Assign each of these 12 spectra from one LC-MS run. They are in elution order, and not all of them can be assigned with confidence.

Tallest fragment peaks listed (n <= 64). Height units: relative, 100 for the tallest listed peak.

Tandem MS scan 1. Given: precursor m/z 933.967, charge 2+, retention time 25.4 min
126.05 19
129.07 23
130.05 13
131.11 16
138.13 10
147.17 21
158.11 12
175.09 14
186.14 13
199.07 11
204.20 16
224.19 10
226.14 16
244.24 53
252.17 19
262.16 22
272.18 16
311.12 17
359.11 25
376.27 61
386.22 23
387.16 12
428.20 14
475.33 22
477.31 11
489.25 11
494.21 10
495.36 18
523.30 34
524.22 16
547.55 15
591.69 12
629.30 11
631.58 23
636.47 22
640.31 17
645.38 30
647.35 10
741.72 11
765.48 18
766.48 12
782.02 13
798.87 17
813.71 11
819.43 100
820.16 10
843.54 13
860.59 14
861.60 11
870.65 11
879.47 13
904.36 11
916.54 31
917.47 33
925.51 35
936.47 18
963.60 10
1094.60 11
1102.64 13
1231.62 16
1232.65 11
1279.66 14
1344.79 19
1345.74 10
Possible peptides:
* [+57.0215]-TINHLENTNQGLVNDK [favoured, 70%]
Observed mass: 1865.919 Da
Identified fragments:
129.07,y1-H2O+
131.11,a1+
147.17,y1+
244.24,a2+
262.16,y2+
272.18,b2+
376.27,y3+
386.22,b3+
475.33,y4+
495.36,a4+
523.30,b4+
636.47,b5+
645.38,y6+
741.72,y13++
765.48,b6+
879.47,b7+
963.60,b8-NH3+
1094.60,b9+
1102.64,y10+
1231.62,y11+
1232.65,y11+ iso1
1279.66,b11+
1344.79,y12+
1345.74,y12+ iso1

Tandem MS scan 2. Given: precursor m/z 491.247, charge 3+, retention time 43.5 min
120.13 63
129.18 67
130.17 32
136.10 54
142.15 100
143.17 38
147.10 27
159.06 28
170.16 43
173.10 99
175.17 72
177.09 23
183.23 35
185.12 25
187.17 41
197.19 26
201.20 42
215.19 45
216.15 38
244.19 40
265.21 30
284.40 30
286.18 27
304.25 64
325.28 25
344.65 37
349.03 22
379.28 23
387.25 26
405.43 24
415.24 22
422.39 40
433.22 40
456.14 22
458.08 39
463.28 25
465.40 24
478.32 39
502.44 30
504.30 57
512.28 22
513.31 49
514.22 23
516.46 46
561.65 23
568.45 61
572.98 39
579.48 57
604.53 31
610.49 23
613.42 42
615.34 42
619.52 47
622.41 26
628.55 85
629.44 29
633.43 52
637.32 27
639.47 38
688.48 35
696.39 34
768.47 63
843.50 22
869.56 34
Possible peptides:
* TNVDQAFH[+57.0215]DLVR [favoured, 70%]
Observed mass: 1470.719 Da
Identified fragments:
120.13,immonium F
175.17,y1+
349.03,y5++
387.25,y3+
422.39,y6++
458.08,y7++
502.44,y4+
579.48,y9++
696.39,y5+
843.50,y6+

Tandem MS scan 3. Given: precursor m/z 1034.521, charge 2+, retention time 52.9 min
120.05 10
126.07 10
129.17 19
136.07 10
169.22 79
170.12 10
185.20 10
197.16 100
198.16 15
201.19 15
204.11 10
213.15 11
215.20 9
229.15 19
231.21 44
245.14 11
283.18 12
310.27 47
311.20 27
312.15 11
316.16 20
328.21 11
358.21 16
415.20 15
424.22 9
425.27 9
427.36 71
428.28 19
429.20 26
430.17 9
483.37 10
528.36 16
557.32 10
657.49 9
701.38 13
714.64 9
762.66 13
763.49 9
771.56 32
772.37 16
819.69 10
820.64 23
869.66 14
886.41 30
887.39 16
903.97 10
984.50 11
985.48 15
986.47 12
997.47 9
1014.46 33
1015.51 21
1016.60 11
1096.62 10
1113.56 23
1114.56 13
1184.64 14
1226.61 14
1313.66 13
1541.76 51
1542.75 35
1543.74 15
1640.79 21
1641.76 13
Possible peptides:
* LDEAVQGQNRDAEDVPVLV as its M+1 isotope [secure, 99%]
Elemental formula: C87H143N25O33
Bonds covered: 8 of 18
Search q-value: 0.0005
Observed mass: 2067.027 Da (M+1 peak)
Identified fragments:
201.19,a2+
213.15,y2-H2O+
229.15,b2+
231.21,y2+
358.21,b3+
427.36,y4+
428.28,y4+ iso1
429.20,b4+
430.17,b4+ iso1
528.36,b5+
771.56,b14++
869.66,b16++
1226.61,b11+ or y11+
1541.76,b14+
1542.75,b14+ iso1
1640.79,b15+
1641.76,b15+ iso1

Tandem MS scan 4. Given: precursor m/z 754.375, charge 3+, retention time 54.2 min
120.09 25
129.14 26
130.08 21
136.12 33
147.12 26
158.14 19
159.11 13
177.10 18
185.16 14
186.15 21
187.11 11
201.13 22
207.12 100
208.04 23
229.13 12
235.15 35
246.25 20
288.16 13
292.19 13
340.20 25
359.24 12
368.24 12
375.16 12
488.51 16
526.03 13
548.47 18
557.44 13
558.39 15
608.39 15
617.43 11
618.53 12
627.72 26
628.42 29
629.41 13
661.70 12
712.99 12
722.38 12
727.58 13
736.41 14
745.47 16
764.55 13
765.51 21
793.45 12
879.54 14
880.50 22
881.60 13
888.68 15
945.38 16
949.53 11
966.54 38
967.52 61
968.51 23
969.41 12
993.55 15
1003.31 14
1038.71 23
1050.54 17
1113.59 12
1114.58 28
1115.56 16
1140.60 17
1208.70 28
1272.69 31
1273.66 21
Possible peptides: unknown
Observed mass: 2260.103 Da

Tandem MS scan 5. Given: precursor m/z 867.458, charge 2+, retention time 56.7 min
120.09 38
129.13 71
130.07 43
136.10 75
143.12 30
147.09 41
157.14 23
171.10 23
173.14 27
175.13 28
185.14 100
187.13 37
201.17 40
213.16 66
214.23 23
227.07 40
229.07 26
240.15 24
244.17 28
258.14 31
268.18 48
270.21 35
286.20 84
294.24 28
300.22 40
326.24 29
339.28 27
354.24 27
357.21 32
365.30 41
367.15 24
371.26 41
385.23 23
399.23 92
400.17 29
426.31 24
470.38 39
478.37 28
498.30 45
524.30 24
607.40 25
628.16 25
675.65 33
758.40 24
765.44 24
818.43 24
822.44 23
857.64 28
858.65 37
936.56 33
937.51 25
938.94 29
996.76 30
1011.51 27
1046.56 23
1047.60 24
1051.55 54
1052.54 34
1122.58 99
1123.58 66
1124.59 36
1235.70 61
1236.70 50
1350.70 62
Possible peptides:
* VLGEVIADNGGTEIAFK as its M+1 isotope [secure, 98%]
Elemental formula: C77H125N19O26
Bonds covered: 14 of 16
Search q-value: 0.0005
Protein match: Endothelin-converting enzyme 1 (A0A913XEG4)
Observed mass: 1732.901 Da (M+1 peak)
Identified fragments:
120.09,immonium F
129.13,y1-H2O+
147.09,y1+
185.14,a2+
213.16,b2+
270.21,b3+
294.24,y2+
365.30,y3+
371.26,a4+
399.23,b4+
400.17,b4+ iso1
478.37,y4+
498.30,b5+
607.40,y5+
765.44,y7+
822.44,y8+
936.56,y9+
937.51,y9+ iso1
1051.55,y10+
1052.54,y10+ iso1
1122.58,y11+
1123.58,y11+ iso1
1235.70,y12+
1236.70,y12+ iso1
1350.70,b14-H2O+

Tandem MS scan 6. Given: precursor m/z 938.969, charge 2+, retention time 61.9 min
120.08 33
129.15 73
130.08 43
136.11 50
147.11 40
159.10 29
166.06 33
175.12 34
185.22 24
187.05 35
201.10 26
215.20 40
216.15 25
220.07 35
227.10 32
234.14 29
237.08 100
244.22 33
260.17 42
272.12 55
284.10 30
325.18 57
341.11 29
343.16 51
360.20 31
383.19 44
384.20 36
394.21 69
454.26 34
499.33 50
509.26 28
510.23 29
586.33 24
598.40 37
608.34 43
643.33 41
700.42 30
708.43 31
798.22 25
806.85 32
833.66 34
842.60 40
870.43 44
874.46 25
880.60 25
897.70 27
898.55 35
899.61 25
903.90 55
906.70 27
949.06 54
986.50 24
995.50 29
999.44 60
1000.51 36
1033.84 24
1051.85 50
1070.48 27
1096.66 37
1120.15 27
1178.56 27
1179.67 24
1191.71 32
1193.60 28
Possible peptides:
* VHFDVSPVDGDYWVIK as its M+1 isotope [secure, 99%]
Elemental formula: C89H126N20O25
Bonds covered: 9 of 15
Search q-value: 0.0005
Protein match: Lipocalin/cytosolic fatty-acid binding domain-containing protein (A0A913X606)
Observed mass: 1875.923 Da (M+1 peak)
Identified fragments:
120.08,immonium F
129.15,y1-H2O+
136.11,immonium Y
147.11,y1+
159.10,immonium W
237.08,b2+
260.17,y2+
499.33,b4+
598.40,b5+
708.43,y5+
880.60,y7+
995.50,y8+
1191.71,y10+

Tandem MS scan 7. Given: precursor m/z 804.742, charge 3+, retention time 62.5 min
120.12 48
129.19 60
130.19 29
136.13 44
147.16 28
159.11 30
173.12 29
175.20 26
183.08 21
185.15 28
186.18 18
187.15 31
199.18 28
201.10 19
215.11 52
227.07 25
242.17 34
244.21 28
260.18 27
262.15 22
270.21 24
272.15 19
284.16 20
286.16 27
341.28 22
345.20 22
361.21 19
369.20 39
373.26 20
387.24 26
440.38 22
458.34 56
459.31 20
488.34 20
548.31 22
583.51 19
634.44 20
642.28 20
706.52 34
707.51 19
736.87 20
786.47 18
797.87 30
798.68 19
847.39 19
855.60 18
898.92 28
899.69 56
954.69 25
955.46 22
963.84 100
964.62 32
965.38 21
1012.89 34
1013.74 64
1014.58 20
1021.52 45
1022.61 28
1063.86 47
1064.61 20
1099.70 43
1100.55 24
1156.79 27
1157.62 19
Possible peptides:
* VDATVESDLAQRFDVSGYPTLK as its M+1 isotope [secure, 99%]
Elemental formula: C106H167N27O37
Bonds covered: 13 of 21
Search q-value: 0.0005
Protein match: Protein disulfide-isomerase (A0A913XLJ2)
Observed mass: 2411.204 Da (M+1 peak)
Identified fragments:
120.12,immonium F
129.19,y1-H2O+
136.13,immonium Y
147.16,y1+
187.15,a2+
215.11,b2+
242.17,y2-H2O+
260.18,y2+
286.16,b3+
361.21,y3+
369.20,b4-H2O+
387.24,b4+
440.38,y4-H2O+
458.34,y4+
459.31,y4+ iso1
634.44,b12-H2O++
642.28,y11++
797.87,y14++
855.60,y15++
898.92,y16++
963.84,y17++
1012.89,y18++
1063.86,y19++
1156.79,y21++

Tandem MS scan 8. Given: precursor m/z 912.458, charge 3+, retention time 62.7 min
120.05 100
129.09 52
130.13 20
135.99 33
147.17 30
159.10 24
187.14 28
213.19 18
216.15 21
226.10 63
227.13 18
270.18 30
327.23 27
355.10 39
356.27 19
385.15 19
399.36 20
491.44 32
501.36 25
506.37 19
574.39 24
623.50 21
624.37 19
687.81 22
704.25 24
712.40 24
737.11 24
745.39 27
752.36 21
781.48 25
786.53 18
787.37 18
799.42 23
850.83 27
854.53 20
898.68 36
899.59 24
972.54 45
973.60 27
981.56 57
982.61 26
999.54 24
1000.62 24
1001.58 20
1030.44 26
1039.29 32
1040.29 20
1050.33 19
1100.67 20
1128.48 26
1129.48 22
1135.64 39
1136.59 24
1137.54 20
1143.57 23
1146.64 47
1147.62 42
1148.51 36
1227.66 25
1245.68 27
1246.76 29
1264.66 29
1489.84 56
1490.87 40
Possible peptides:
* KNPDGTVSVTFVPQEYGEYYLTVK as its M+1 isotope [secure, 99%]
Elemental formula: C126H188N28O40
Bonds covered: 11 of 23
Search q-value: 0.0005
Protein match: Calponin-homology (CH) domain-containing protein (A0A913WYH0)
Observed mass: 2734.352 Da (M+1 peak)
Identified fragments:
120.05,immonium F
129.09,y1-H2O+
135.99,immonium Y
147.17,y1+
623.50,y5+ or b12++
712.40,b7+
745.39,y12++
781.48,b8-H2O+
786.53,y6+
799.42,b8+
972.54,y8+
973.60,y8+ iso1
981.56,b10-H2O+
982.61,b10-H2O+ iso1
999.54,b10+
1135.64,y9+
1136.59,y9+ iso1
1146.64,b11+
1147.62,b11+ iso1
1227.66,b12-H2O+
1245.68,b12+
1246.76,y22++
1264.66,y10+
1489.84,y12+
1490.87,y12+ iso1

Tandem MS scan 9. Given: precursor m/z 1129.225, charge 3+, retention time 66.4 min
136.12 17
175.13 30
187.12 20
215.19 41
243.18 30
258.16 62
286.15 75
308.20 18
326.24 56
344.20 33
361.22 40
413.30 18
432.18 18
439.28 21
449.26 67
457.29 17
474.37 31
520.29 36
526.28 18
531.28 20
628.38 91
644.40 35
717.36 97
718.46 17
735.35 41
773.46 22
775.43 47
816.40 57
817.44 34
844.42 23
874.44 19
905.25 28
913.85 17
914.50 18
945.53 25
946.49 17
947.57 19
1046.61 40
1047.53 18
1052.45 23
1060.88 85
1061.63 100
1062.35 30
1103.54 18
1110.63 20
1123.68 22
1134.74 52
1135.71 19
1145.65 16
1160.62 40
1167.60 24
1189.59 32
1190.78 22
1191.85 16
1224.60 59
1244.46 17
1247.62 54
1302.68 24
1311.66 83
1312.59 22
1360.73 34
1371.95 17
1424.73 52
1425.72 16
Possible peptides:
* EITLSVNSC[+57.0215]LFPLYAANGC[+57.0215]EVTTAEGIGNRK as its M+1 isotope [secure, 98%]
Elemental formula: C145H234N40O49S2
Bonds covered: 13 of 30
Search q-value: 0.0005
Protein match: FAD-binding PCMH-type domain-containing protein (A0A913X1S1)
Observed mass: 3384.653 Da (M+1 peak)
Identified fragments:
136.12,immonium Y
215.19,a2+
243.18,b2+
326.24,b3-H2O+
344.20,b3+
439.28,b4-H2O+
457.29,b4+
474.37,y4+
526.28,b5-H2O+
644.40,y6+
773.46,y7+
844.42,y8+ or b8+
874.44,y17++
945.53,y9+
946.49,y9+ iso1
1046.61,y10+
1047.53,y10+ iso1
1060.88,y20++
1134.74,y21++
1145.65,y11+
1247.62,b11-NH3+
1371.95,y25++

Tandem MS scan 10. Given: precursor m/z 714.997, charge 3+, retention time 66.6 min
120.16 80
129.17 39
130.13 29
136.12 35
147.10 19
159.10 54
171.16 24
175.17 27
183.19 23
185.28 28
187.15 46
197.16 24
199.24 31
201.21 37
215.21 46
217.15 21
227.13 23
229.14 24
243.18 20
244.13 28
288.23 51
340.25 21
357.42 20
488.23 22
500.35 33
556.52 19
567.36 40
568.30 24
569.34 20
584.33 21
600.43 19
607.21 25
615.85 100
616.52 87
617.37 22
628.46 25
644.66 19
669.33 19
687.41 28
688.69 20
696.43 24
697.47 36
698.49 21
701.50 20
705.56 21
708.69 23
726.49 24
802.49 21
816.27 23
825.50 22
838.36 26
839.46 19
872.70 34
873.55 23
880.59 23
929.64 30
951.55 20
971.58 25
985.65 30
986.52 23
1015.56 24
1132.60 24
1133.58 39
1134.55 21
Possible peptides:
* ELWDM[+15.9949]YGVFFSNHPDLR as its M+1 isotope [secure, 99%]
Elemental formula: C99H136N24O28S
Bonds covered: 10 of 16
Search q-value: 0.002
Protein match: NADH dehydrogenase [ubiquinone] iron-sulfur protein 3, mitochondrial (A0A913XZ70)
Observed mass: 2141.969 Da (M+1 peak)
Identified fragments:
120.16,immonium F
136.12,immonium Y
159.10,immonium W
175.17,y1+
215.21,a2+
243.18,b2+
288.23,y2+
500.35,y4+
616.52,y10++
687.41,b11-H2O++
696.43,b11++
708.69,parent-H2O+++
726.49,y12++
838.36,y7+
985.65,y8+
986.52,y8+ iso1
1132.60,y9+

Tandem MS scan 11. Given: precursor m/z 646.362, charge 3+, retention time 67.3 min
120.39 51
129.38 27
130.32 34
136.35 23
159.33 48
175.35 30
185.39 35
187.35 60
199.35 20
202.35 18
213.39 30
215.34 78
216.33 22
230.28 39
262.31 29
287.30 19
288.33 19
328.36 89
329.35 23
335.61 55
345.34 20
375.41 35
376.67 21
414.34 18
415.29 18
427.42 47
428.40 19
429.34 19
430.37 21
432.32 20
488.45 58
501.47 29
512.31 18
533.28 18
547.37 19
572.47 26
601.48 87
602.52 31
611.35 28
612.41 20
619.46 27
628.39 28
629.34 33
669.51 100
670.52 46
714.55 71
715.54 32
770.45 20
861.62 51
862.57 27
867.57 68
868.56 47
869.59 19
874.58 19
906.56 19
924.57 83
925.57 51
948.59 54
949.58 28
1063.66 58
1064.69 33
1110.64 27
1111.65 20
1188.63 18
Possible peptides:
* DVLVITGGAWGPTPAAAALR as its M+1 isotope [secure, 99%]
Elemental formula: C88H142N24O25
Bonds covered: 13 of 19
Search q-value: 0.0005
Protein match: Uncharacterized protein (A0A913YK56)
Observed mass: 1936.064 Da (M+1 peak)
Identified fragments:
159.33,immonium W
175.35,y1+
187.35,a2+
215.34,b2+
288.33,y2+
328.36,b3+
335.61,y7++
427.42,b4+
428.40,b4+ iso1
430.37,y4+
501.47,y5+
572.47,y6+
669.51,y7+
670.52,y7+ iso1
770.45,y8+
861.62,y18++
867.57,y9+
868.56,y9+ iso1
924.57,y10+
925.57,y10+ iso1
1110.64,y11+
1111.65,y11+ iso1

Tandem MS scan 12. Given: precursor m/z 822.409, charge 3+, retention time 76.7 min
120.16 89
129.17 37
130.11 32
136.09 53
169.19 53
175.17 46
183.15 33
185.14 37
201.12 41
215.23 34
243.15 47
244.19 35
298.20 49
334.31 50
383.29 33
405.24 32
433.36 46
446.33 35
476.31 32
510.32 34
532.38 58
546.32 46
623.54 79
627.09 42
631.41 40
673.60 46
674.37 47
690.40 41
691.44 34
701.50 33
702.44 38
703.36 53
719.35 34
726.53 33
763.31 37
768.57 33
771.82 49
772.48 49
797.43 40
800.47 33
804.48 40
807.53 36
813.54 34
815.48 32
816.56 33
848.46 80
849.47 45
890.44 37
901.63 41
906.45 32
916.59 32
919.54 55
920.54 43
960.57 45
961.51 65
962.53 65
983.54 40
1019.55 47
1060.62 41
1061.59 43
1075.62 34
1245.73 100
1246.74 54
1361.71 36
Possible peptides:
* EIPSVC[+57.0215]FVIPAPDLEATDFSTR as its M+1 isotope [favoured, 75%]
Observed mass: 2464.205 Da (M+1 peak)
Identified fragments:
120.16,immonium F
175.17,y1+
215.23,a2+
243.15,b2+
510.32,y4+
726.53,y6+
797.43,y7+
890.44,y16++
1019.55,y18++

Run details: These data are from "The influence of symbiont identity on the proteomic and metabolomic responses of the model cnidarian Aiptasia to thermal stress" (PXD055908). Species of origin: Exaiptasia diaphana. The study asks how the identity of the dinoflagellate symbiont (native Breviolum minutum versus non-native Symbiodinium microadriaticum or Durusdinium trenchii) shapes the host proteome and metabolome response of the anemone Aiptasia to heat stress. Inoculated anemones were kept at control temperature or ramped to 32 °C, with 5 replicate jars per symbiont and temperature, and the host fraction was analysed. Proteins were cut into peptides with trypsin. Instrument: Orbitrap Fusion Lumos, HCD. Fragment tolerance: 0.5 m/z.